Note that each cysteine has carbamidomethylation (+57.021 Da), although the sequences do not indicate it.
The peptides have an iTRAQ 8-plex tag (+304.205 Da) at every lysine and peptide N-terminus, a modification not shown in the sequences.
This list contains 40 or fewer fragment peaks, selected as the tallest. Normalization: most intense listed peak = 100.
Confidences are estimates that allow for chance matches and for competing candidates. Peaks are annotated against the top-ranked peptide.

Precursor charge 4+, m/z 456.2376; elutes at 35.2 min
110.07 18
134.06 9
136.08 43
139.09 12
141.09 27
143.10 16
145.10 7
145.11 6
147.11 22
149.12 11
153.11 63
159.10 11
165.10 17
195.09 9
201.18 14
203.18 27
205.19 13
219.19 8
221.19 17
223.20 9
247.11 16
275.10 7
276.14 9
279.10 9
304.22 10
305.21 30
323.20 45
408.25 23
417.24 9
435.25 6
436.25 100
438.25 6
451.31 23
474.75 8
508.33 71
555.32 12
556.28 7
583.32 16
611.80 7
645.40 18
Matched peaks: {"451.31": "y1", "508.33": "y2", "645.40": "y3", "323.20": "y3++", "417.24": "y5++", "474.75": "y6++", "556.28": "y7++", "436.25": "b1", "583.32": "b2", "611.80": "y8-NH3++", "408.25": "a1", "555.32": "a2", "195.09": "HG internal", "279.10": "YD internal", "110.07": "Imm-H", "136.08": "Imm-Y"}
Proposed sequence: MFQYDSTHGK
Assignment confidence: 99%
Mods: only the fixed ones
Backbone bonds with an ion: 8 of 9
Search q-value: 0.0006
Neutral mass: 1820.921 Da
Specificity: one end was not made by the enzyme

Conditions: The sample was prepared from Sus scrofa domesticus. Experimental condition: run type: fraction series; strain: Duroc x Landrace x Large White crossbred; material: longissimus dorsi skeletal muscle; multiplexed diets: control (1.31% lysine), lysine deficiency (0.83% lysine), lysine rescue, pooled reference; fraction: 14. Peptides were produced with trypsin as the protease. The measurements used Orbitrap Fusion as the mass spectrometer and HCD for fragmentation.